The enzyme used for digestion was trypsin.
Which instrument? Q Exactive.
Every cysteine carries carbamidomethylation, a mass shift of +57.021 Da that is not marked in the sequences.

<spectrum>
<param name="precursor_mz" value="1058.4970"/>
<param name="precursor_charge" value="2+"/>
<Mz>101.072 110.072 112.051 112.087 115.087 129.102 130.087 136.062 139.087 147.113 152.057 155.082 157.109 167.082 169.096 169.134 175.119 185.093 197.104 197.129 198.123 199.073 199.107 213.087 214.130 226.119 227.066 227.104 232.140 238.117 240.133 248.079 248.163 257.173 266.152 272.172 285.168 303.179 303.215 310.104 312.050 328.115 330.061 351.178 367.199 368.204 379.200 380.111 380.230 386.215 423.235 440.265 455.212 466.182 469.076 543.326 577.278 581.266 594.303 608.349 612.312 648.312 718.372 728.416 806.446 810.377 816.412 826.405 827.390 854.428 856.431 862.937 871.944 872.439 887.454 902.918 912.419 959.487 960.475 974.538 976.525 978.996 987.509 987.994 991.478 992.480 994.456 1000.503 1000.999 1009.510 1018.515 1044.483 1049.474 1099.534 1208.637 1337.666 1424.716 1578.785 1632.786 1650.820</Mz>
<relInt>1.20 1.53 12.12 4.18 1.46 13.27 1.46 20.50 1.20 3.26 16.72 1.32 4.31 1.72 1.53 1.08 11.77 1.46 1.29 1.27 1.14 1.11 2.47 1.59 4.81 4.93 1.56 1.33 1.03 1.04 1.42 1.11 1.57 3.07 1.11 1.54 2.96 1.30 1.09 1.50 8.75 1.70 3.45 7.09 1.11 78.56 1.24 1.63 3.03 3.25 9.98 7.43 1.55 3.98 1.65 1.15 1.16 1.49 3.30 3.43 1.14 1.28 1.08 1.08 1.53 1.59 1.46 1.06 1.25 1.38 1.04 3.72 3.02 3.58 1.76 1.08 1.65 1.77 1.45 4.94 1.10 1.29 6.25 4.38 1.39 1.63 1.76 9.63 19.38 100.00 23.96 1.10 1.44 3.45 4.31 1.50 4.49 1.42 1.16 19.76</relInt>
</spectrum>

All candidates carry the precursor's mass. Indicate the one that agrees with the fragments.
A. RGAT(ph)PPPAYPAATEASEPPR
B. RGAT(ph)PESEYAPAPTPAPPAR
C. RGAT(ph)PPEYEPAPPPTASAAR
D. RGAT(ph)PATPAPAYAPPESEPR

The answer is B. b and y ions that find a matching peak: 6 for A, 12 for B, 5 for C and 6 for D.

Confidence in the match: 0.99
Assigned peaks: 112.087 [imm(R-17)], 157.109 [y1-18], 169.096 [int. AP], 175.119 [y1], 197.104 [b2-17], 199.107 [int. PT], 214.130 [b2], 227.104 [int. PE], 240.133 [int. APA], 257.173 [a3], 266.152 [int. PAP], 285.168 [b3], 367.199 [int. PAPT], 368.204 [b4-98], 423.235 [y4-17], 440.265 [y4], 466.182 [b4], 594.303 [b6-98], 608.349 [y6], 806.446 [y8], 810.377 [b8-98], 974.538 [y10], 1009.510 [parent-98^2], 1044.483 [b10-98], 1049.474 [parent-18^2], 1208.637 [y12], 1337.666 [y13], 1424.716 [y14], 1578.785 [b16-98], 1632.786 [y16-18], 1650.820 [y16]